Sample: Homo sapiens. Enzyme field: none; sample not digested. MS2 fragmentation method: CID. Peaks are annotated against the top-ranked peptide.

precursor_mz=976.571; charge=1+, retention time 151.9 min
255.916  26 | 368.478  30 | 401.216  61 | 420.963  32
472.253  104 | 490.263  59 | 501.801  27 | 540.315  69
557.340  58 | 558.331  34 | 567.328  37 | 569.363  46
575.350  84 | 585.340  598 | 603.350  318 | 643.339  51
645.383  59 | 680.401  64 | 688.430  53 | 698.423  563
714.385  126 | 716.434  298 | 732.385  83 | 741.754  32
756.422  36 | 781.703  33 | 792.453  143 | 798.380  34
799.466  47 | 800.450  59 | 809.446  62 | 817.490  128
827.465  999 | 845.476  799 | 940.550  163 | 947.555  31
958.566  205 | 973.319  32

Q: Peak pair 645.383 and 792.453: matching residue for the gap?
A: Here the gap is 147.070, a match for phenylalanine (F) with its residue mass of 147.068.

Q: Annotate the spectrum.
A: 472.253 -> b5-18, 490.263 -> b5, 585.340 -> b6-18, 603.350 -> b6, 645.383 -> y6, 698.423 -> b7-18, 716.434 -> b7, 792.453 -> y7, 827.465 -> b8-18, 845.476 -> b8, 958.566 -> p-18

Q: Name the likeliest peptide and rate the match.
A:
  ALFGTILEL [high, 99%]